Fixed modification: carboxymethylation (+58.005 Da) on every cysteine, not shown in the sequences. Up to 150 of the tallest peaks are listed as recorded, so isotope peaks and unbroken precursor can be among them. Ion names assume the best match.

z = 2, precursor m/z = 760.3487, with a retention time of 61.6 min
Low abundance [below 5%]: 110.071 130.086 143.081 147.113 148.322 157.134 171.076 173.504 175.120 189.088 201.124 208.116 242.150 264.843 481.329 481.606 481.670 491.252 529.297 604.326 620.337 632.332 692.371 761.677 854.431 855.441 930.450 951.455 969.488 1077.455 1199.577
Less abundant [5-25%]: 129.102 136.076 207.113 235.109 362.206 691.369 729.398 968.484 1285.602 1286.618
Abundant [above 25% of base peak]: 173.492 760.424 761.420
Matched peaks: y1 +K 147.113; y3 +SQ 362.206; y4 +E 491.252; y5 +L 604.326; y6 +S 691.369; y7 +Y 854.431; y8 +N 968.484; y11 +STE 1285.602; b2 +AY 235.109; y1-H2O 129.102; y1-NH3 130.086; y8-NH3 951.455; a2 207.113; internal ST-H2O 171.076; internal ST 189.088; internal SL 201.124; imm Y 136.076; a2 M+1 208.116; y6 M+1 692.371; y7 M+1 855.441; y8 M+1 969.488
Plausible peptides:
1) AYSTENYSLESQK (confidence 99%)
Formula: C65H98N16O26
Monoisotopic mass: 1518.6838 Da
Matched intensity: 33%
Bonds covered: 8 of 12
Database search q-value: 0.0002
From protein: FYVE, RhoGEF and PH domain-containing protein 6 (FGD6, Q6ZV73)
Measured neutral mass: 1518.683 Da
Order taken from the database: A1-Y2, S3-E5, S11-Q12

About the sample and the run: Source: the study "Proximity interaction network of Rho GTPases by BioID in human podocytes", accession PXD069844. Material from Homo sapiens was analysed. Sample details: material: immortalized podocytes, streptavidin pulldown; treatment: BioID bait Rac1; genotype: nucleotide-free mutant. Proteins were digested with trypsin. The instrument in this experiment was Orbitrap Fusion.